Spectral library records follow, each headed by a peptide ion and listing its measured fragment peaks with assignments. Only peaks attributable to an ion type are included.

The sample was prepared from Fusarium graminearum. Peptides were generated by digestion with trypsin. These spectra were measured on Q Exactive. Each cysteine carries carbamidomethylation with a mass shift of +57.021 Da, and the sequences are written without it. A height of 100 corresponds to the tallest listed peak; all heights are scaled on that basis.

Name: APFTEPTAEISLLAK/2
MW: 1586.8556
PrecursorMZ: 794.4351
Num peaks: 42
120.081 22 F immonium
129.103 6 y1-H2O
130.086 6 y1-NH3
141.102 24 a2
147.113 7 y1
169.098 37 b2
201.124 4 y2-NH3
217.134 16 PF-CO internal
218.152 13 y2
231.113 7 FT-H2O internal
245.129 23 PF internal
249.124 5 FT internal
298.155 5 b3-H2O
302.134 4 TAE internal
316.166 15 b3
328.165 22 PFT-H2O internal
331.235 7 y3
346.176 11 PFT internal
360.156 5 FTE-H2O internal
378.167 11 FTE internal
389.219 5 a4
417.215 13 b4
444.318 5 y4
475.221 14 PFTE internal
512.275 12 PTAEI internal
518.264 11 a5
521.811 7 y10++
528.245 18 b5-H2O
531.351 12 y5
546.256 13 b5
599.305 11 PTAEIS internal
644.436 10 y6
749.912 5 y14-H2O++
758.922 5 y14++
773.475 8 y7
844.516 6 y8
944.439 4 b9
1042.618 100 y10
1126.552 4 b11-H2O
1171.665 15 y11
1272.707 24 y12
1419.770 16 y13
How sure: 99%

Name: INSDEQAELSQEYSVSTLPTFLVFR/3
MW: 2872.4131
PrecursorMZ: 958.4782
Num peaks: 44
216.098 3 SQ internal
228.134 4 b2
258.109 4 EQ internal
322.187 3 y2
328.166 2 PTF-H2O internal
345.141 6 SQE internal
346.177 2 PTF internal
399.223 3 STLP internal
421.256 3 y3
430.192 2 b4
440.263 4 y7++
446.152 3 NSDE internal
458.227 2 ELSQ internal
459.265 4 LPTF internal
508.206 2 SQEY internal
534.343 2 y4
558.329 2 PTFLV internal
559.235 2 b5
681.406 5 y5
687.296 5 b6
741.310 3 b7-NH3
758.333 7 b7
782.455 4 y6
862.479 3 y7-NH3
870.345 5 b8-NH3
879.511 100 y7
887.378 14 b8
983.439 3 b9-NH3
992.595 17 y8
1000.460 10 b9
1049.557 4 y18-H2O++
1069.483 2 b10-H2O
1087.490 2 b10
1093.643 16 y9
1162.663 2 y10-H2O
1180.676 43 y10
1197.549 3 b11-H2O
1215.547 3 b11
1279.758 7 y11
1327.572 2 b12-NH3
1344.596 6 b12
1366.779 11 y12
1529.837 4 y13
1576.668 3 b14-H2O
How sure: 99%

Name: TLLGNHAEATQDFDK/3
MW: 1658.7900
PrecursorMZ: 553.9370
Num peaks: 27
120.081 7 F immonium
129.103 12 y1-H2O
130.086 6 y1-NH3
147.113 12 y1
187.145 100 a2
209.105 3 HA internal
215.140 16 b2
262.140 10 y2
309.131 5 GNH internal
345.141 3 TQD internal
380.169 3 GNHA internal
409.211 13 y3
422.218 4 LGNH internal
524.234 9 y4
581.259 11 y10++
638.285 5 y11++
652.289 3 y5
658.283 6 y12-NH3++
666.796 6 y12++
714.332 4 y13-H2O++
714.824 5 y13-NH3++
723.339 24 y13++
753.345 8 y6
824.381 8 y7
935.417 3 y8-H2O
953.427 14 y8
1024.460 20 y9
How sure: 99%

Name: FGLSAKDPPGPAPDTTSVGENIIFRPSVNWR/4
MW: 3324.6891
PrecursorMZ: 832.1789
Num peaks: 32
286.140 4 VGE internal
296.126 4 PDT-H2O internal
314.136 8 PDT internal
402.198 5 SAKD internal
405.215 5 b4
420.225 11 PPGPA internal
485.755 4 b10++
583.277 5 PAPDTT internal
719.375 14 b7
730.044 10 y19+++
758.397 8 y6
794.427 50 y13++
816.420 5 b8
843.963 19 y14++
869.786 21 y24+++
887.475 37 y15++
938.000 22 y16++
970.503 33 b10
974.514 4 y27+++
988.526 43 y17++
1037.529 5 y18-NH3++
1044.534 6 y8-NH3
1046.037 20 y18++
1085.553 7 y19-H2O++
1094.565 100 y19++
1130.086 8 y20++
1138.592 30 b12
1178.606 4 y21++
1207.111 7 y22++
1255.639 5 y23++
1256.148 9 y23++ iso1
1304.180 8 y24++
How sure: 99%

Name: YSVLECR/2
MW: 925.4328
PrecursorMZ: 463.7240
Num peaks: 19
72.082 100 V immonium
84.045 5 E-H2O immonium
86.097 46 L/I immonium
102.056 5 E immonium
133.043 5 C(cam) immonium
136.076 98 Y immonium
159.113 5 SV-CO internal
175.120 19 y1
187.108 5 SV internal
223.109 25 a2
233.092 11 b2-H2O
251.103 14 b2
290.082 3 EC internal
318.124 7 y2-NH3
332.162 5 b3-H2O
335.150 18 y2
577.278 36 y4
676.347 23 y5
763.378 24 y6
How sure: 99%